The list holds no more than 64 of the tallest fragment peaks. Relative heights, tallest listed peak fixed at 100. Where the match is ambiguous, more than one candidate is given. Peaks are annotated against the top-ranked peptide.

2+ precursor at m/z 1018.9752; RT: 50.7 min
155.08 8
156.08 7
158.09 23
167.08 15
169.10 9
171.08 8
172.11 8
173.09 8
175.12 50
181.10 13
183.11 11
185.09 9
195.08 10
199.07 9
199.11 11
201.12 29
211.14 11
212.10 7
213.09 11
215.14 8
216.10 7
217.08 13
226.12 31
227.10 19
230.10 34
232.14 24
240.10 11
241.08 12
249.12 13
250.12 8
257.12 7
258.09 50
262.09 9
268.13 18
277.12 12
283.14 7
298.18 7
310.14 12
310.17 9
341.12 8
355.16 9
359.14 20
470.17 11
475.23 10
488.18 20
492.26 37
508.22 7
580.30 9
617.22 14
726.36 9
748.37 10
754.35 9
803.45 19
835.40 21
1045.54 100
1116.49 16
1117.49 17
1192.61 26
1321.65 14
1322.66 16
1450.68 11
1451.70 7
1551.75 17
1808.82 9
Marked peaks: {"175.12": "y1", "232.14": "y2", "492.26": "y4", "748.37": "y7", "835.40": "y8", "1045.54": "y10", "1192.61": "y11", "1321.65": "y12", "1551.75": "y14", "1808.82": "y16", "158.09": "y1-NH3", "475.23": "y4-NH3", "201.12": "a2", "298.18": "a3", "257.12": "int AAN", "283.14": "int ANP", "341.12": "int PC[Carbamidomethyl]T-H2O", "359.14": "int PC[Carbamidomethyl]T", "488.18": "int PC[Carbamidomethyl]TE", "617.22": "int PC[Carbamidomethyl]TEE", "1322.66": "y12 iso1"}
Call: EVPC[Carbamidomethyl]TEEFPLSAANPYGR 0.99
PTMs: carbamidomethylation on C4 | Backbone bonds with an ion: 10 of 17 | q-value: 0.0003 | Neutral mass: 2035.936 Da | Order not fixed by the main ion series: E1-V2, P3-C4, T5-E6, P9-L10, A12-N14, P15-Y16

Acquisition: The sample was digested using trypsin. Fragment ions were generated by HCD.